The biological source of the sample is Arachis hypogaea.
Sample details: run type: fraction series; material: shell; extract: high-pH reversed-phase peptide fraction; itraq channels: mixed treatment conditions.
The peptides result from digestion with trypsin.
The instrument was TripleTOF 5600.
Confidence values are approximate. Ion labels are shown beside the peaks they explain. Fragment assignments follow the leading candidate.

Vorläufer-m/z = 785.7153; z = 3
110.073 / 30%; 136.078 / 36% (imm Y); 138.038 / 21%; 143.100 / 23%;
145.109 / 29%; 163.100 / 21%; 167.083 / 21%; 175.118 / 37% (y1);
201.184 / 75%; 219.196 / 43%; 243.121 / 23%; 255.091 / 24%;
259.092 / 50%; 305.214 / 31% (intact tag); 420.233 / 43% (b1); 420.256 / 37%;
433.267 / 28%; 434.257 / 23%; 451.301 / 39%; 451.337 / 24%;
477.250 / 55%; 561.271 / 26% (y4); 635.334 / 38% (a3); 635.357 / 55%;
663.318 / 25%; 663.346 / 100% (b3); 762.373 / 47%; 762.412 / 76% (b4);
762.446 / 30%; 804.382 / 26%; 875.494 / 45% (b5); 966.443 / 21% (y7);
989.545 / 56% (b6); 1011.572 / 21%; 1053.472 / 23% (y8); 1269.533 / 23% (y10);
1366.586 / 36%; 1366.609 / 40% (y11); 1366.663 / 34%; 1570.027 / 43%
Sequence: (itraq8)-DGWVLNPSESYNQWAER (confident)
Molecular formula: C98[13C]7H151N28[15N]O33
Calculated monoisotopic mass: 2354.1234 Da
Bond coverage: 10 of 16
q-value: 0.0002
Order not fixed by the main ion series: G2-W3, S8-E9, Y11-Q13, W14-E16